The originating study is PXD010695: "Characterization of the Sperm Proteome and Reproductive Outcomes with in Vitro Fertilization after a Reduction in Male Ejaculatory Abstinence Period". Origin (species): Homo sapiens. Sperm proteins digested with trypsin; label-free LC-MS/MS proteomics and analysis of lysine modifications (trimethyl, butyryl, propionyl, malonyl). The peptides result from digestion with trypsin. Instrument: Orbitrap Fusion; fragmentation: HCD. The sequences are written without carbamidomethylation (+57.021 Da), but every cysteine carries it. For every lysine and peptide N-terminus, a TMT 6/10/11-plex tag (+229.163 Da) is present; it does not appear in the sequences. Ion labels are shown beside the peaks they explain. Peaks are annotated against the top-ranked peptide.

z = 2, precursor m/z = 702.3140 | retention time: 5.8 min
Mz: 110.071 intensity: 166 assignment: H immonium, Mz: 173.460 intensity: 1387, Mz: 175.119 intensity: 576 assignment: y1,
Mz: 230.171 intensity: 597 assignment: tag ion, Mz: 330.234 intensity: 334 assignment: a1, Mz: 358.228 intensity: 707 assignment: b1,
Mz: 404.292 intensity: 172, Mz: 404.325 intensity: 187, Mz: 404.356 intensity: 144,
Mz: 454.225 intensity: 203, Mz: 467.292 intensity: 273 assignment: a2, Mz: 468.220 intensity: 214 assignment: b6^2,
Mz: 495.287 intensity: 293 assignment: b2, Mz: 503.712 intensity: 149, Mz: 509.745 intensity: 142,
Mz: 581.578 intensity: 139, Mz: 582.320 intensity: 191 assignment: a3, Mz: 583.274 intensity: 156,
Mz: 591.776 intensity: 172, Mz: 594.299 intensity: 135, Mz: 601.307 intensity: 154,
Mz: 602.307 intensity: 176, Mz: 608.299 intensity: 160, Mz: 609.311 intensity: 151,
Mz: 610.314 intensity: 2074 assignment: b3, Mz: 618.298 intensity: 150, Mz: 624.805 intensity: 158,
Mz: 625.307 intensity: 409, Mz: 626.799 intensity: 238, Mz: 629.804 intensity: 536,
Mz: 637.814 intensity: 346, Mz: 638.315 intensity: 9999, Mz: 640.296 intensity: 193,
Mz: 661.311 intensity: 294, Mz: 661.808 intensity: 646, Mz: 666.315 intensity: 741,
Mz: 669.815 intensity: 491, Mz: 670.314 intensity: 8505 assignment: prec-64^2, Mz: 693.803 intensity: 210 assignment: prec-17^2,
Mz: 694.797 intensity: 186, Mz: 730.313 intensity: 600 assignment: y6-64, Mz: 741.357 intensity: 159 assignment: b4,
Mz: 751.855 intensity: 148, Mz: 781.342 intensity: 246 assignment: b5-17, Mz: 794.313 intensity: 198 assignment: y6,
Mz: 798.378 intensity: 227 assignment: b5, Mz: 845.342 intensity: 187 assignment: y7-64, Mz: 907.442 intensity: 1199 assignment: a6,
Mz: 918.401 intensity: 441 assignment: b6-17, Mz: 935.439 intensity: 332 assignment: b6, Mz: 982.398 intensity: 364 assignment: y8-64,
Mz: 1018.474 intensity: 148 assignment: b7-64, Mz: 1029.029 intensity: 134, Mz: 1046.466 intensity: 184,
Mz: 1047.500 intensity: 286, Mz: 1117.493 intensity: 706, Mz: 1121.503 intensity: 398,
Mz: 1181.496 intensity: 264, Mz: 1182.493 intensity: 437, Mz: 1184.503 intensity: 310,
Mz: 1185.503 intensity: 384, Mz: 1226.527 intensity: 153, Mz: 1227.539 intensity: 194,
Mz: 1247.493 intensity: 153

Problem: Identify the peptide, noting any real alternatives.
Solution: QHDMGHM[Oxidation]M[Oxidation]R
Estimated probability: 0.99

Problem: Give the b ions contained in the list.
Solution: b1, b2, b3, b4, b5 and b6.